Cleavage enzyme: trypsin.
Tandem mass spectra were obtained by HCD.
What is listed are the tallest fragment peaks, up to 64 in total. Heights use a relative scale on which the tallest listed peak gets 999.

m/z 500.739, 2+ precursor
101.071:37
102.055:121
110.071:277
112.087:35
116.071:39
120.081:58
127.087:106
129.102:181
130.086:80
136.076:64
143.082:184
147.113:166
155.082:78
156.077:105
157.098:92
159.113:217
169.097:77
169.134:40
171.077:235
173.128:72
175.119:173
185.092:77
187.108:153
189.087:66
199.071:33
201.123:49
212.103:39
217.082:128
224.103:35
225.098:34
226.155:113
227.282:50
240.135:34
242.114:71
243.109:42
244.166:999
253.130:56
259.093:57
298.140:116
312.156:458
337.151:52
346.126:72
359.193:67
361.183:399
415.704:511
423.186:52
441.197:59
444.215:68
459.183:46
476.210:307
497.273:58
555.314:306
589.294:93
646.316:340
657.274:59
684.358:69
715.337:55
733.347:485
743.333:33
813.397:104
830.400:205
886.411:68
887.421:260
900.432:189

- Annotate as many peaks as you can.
  y1+ +R = 175.119 | y3+ +GE = 361.183 | y4+ +D = 476.210 | y5+ +L = 589.294 | y6+ +G = 646.316 | y4-NH3+ = 459.183 | b3-H2O+ = 337.151 | a1+ = 102.055 | imm Q = 101.071 | imm R-NH3 = 112.087

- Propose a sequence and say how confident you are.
  EQPGLDGER (prob. 99%)

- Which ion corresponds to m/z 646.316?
  m/z: 646.316 | Ion: y6+ | Description: the last 6 residues (GLDGER), charge 1+

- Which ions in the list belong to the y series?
  y1, y3, y4, y5 and y6.

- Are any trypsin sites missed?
  No.